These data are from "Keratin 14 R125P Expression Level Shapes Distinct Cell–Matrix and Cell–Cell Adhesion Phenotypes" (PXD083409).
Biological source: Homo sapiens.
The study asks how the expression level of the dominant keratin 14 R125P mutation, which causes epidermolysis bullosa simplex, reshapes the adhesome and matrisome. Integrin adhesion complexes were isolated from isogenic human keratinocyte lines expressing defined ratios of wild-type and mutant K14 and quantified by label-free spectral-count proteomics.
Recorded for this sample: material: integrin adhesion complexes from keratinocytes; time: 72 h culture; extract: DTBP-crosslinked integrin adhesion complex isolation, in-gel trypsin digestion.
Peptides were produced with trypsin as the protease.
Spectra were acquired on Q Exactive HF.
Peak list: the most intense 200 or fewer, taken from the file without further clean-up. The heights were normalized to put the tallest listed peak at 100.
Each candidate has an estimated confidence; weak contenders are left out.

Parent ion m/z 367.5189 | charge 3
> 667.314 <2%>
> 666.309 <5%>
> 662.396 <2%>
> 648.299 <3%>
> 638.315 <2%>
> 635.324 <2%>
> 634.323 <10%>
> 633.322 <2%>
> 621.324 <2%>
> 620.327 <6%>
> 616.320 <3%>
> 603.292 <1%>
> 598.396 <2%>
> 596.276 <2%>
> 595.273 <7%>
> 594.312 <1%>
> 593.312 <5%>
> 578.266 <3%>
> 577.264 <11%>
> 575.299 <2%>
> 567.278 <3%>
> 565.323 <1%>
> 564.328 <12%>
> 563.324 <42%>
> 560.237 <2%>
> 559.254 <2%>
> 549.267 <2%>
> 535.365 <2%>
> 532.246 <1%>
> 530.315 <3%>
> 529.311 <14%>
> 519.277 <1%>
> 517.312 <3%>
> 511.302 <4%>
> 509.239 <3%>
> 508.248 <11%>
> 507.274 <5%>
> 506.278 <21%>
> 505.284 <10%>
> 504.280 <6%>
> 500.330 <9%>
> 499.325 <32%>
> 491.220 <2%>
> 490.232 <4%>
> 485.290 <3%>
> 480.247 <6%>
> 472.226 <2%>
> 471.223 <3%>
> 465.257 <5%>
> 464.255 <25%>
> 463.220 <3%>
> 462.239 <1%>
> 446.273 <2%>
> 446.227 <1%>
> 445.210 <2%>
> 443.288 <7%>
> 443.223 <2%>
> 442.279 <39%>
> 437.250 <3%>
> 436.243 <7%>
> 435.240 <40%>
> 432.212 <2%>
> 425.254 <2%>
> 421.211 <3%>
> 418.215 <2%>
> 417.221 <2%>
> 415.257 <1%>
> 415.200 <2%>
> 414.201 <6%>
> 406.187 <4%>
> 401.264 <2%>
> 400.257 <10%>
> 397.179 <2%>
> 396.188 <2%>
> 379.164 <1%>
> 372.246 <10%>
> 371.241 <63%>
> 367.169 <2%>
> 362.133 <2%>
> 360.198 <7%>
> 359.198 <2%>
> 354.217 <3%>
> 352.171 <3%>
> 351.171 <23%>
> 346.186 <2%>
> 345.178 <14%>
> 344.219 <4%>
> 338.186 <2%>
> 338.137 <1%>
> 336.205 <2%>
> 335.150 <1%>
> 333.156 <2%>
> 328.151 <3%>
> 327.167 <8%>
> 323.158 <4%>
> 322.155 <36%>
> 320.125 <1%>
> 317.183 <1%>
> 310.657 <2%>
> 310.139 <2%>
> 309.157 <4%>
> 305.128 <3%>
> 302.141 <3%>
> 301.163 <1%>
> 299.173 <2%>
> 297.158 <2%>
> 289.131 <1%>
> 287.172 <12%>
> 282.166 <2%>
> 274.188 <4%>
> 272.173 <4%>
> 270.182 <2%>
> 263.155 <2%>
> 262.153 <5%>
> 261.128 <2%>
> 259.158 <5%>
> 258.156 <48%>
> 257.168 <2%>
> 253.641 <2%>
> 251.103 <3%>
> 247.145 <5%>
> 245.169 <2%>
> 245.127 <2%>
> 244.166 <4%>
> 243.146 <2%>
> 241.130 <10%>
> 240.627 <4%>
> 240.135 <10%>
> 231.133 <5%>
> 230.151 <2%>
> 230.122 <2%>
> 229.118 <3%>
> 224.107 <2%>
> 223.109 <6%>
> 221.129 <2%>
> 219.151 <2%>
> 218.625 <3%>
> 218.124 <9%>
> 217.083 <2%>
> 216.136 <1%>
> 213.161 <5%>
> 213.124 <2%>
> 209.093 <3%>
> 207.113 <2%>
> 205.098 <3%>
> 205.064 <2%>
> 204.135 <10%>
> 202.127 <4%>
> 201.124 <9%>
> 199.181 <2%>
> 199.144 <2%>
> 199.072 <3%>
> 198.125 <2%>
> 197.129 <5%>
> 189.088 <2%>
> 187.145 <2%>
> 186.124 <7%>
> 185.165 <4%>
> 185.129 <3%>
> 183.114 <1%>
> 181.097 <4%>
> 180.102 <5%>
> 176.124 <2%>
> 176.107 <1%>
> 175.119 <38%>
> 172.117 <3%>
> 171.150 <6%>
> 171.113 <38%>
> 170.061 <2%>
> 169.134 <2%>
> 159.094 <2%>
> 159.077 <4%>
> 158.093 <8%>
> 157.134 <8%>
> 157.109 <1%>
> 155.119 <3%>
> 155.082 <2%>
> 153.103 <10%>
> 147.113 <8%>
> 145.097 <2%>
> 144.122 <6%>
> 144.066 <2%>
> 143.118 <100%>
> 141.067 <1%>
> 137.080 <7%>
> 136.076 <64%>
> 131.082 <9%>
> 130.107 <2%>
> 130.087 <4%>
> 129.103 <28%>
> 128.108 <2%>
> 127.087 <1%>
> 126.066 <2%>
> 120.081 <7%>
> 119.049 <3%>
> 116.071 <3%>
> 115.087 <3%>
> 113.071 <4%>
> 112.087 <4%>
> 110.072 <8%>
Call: KESYSALM[Oxidation]R [confident, 99%]
Modifications: oxidation on M8
Calculated mass: 1099.5332 Da
Precursor error: +1.5 ppm
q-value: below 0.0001
Source protein: Plectin (PLEC, Q15149)
Protein positions: 792-800
Organism: Homo sapiens
Precursor neutral mass: 1099.535 Da
Assignments:
ion	m/z
y1 +R	175.119
y2 +M[Oxidation]	322.155
y3 +L	435.240
y3++	218.124
y4 +A	506.278
y4++	253.641
y5 +S	593.312
y5++	297.158
b3 +KES	345.178
b5 +YS	595.273
b6 +A	666.309
y1-H2O	157.109
y1-NH3	158.093
y2-CH4SO	258.156
y2-NH3	305.128
y3-CH4SO	371.241
y3-NH3	418.215
y3-CH4SO++	186.124
y4-CH4SO	442.279
y4-NH3++	245.127
y5-CH4SO	529.311
y5-H2O	575.299
b2-H2O	240.135
b3-H2O	327.167
b3-NH3	328.151
b4-H2O	490.232
b4-NH3	491.220
b5-H2O	577.264
b6-H2O	648.299
a2	230.151
a3	317.183
a5	567.278
a6	638.315
precursor-CH4SO+++	346.186
int. SYS-H2O	320.125
int. SYS	338.137
immonium R-NH3	112.087
immonium Y	136.076
immonium Y iso1	137.080
y1 iso1	176.124
y3++ iso1	218.625
y2-CH4SO iso1	259.158
y2 iso1	323.158
y3-CH4SO iso1	372.246
y3 iso1	436.243
y3 iso2	437.250
y5-CH4SO iso1	530.315
b5-H2O iso1	578.266
y5 iso1	594.312
b5 iso1	596.276
b6 iso1	667.314